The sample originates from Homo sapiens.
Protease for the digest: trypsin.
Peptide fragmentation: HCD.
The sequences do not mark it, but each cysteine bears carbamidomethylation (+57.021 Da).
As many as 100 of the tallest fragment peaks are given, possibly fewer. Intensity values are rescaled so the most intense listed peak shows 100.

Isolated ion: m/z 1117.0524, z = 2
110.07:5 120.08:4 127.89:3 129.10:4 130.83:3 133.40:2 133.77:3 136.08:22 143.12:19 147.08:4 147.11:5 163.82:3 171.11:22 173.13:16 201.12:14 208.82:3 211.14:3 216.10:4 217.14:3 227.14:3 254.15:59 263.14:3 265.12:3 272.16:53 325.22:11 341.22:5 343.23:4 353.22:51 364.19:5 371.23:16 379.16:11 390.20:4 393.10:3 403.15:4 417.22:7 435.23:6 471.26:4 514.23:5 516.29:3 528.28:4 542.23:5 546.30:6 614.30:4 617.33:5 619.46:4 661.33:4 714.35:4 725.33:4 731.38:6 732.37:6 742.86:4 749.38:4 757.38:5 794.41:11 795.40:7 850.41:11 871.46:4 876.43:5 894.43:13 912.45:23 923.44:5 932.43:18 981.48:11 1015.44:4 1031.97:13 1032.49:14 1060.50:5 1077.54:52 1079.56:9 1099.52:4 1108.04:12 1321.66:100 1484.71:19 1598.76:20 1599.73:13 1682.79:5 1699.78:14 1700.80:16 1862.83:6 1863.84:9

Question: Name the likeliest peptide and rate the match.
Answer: {"AVTVYTNYPFPGETFNREK": 0.99}

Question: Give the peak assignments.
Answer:
147.11  y1
546.30  y4
794.41  y6
1077.54  y9
1321.66  y11
661.33  y11 2+
1484.71  y12
742.86  y12 2+
1598.76  y13
1699.78  y14
850.41  y14 2+
981.48  y16 2+
171.11  b2
272.16  b3
371.23  b4
749.38  b7
912.45  b8
129.10  y1-H2O
528.28  y4-H2O
1060.50  y9-NH3
1682.79  y14-NH3
923.44  y15-NH3 2+
254.15  b3-H2O
353.22  b4-H2O
516.29  b5-H2O
617.33  b6-H2O
731.38  b7-H2O
732.37  b7-NH3
894.43  b8-H2O
143.12  a2
343.23  a4
1108.04  parent-H2O 2+
173.13  int. VT-CO
201.12  int. VT
216.10  int. TN
263.14  int. VY
265.12  int. YT
379.16  int. YTN
542.23  int. YTNY
120.08  F immonium
136.08  Y immonium

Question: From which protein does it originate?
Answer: Glycogen debranching enzyme (AGL, P35573), residues 43 to 61.

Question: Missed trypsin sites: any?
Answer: 1, after R17.

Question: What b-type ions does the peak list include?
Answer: b2, b3, b4, b7 and b8.

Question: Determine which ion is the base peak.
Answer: The annotation at m/z 1321.66 is y11, which stands for the last 11 residues (PFPGETFNREK), charge 1+.